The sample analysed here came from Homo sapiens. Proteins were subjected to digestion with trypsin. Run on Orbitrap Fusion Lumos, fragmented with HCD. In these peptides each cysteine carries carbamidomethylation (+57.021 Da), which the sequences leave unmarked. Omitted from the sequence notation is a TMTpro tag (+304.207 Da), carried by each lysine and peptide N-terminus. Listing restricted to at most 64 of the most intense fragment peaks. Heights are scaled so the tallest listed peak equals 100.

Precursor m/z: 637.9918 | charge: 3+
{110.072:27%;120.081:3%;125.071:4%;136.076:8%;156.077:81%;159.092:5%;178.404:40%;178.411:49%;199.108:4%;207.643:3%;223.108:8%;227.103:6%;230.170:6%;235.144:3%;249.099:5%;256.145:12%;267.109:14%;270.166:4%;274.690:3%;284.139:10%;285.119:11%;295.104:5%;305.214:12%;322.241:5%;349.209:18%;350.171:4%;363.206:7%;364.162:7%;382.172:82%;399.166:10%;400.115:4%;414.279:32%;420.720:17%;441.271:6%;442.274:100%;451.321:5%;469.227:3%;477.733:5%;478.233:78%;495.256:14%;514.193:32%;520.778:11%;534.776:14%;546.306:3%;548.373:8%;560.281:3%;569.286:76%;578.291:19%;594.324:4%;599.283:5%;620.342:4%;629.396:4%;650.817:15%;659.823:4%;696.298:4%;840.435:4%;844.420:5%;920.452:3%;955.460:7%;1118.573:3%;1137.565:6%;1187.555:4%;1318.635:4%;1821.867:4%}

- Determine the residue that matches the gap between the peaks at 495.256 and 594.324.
  It works out to 99.068, which fits valine (V) (residue mass 99.068).

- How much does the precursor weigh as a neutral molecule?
  Taking the proton mass 1.00728 off the m/z and then multiplying by 3 gives 1910.954 Da.

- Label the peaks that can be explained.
  110.072 immonium H, 136.076 immonium Y, 156.077 y1, 159.092 immonium W, 199.108 int. PE-28, 227.103 int. PE, 256.145 int. PW-28, 267.109 y2-18, 270.166 b2^2, 284.139 int. PW, 285.119 y2, 305.214 tag ion, 350.171 int. SYV, 363.206 b3^2, 364.162 y3-18, 382.172 y3, 399.166 int. PWD, 414.279 a1, 420.720 b4^2, 442.274 b1, 469.227 b5-18^2, 478.233 b5^2, 495.256 y4, 514.193 int. PWDD, 534.776 b6^2, 569.286 b7-18^2, 578.291 b7^2, 594.324 y5, 650.817 b8-18^2, 659.823 b8^2, 840.435 b4, 844.420 y7, 955.460 b5, 1137.565 b7-18, 1187.555 y10, 1318.635 b8

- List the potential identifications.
  HPWDDISYVLPEH - very strong

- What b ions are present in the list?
  b1, b2, b3, b4, b5, b6, b7 and b8.